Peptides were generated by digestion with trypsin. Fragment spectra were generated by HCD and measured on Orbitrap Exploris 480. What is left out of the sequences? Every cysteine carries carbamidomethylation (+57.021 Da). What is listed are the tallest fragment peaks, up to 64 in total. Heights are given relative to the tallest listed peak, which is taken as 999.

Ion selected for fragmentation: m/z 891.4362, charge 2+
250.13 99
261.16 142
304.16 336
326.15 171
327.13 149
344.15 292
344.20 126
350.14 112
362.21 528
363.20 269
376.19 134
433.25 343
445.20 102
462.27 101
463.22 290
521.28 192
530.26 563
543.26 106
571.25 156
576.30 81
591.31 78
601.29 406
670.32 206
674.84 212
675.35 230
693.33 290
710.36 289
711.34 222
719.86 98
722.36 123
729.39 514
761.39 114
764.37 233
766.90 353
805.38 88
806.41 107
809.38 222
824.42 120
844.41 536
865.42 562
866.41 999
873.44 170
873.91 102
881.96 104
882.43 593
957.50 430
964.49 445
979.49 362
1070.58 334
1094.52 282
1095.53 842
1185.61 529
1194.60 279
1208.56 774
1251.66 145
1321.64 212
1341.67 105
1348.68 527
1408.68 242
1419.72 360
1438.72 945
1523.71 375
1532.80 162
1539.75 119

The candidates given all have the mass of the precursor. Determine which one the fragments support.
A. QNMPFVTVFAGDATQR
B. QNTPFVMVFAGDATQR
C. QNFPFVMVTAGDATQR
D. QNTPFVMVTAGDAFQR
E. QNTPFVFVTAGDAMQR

The answer is D.

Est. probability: 0.99
Ion assignments: 1438.72 [y13], 1095.53 [y10], 882.43 [precursor-H2O++], 865.42 [y8], 964.49 [y9], 344.15 [b3], 693.33 [y6], 1194.60 [y11], 764.37 [y7], 711.34 [y13-NH3++], 670.32 [b6-NH3], 521.28 [y4], 326.15 [b3-H2O], 571.25 [b5-NH3], 327.13 [b3-NH3], 1539.75 [y14], 761.39 [y14-H2O++], 1341.67 [y12], 719.86 [y13++]
Probably co-isolated: IFDSLNDLGSMEVSTR, charge 2, m/z 892.43; its peaks: 261.16 [b2], 363.20 [y3], 376.19 [b3], 462.27 [y4], 463.22 [b4], 591.31 [y5], 722.36 [y6], 805.38 [b7], 809.38 [y7], 866.41 [y8], 979.49 [y9], 1094.52 [y10], 1208.56 [y11], 1321.64 [y12], 1408.68 [y13], 1523.71 [y14]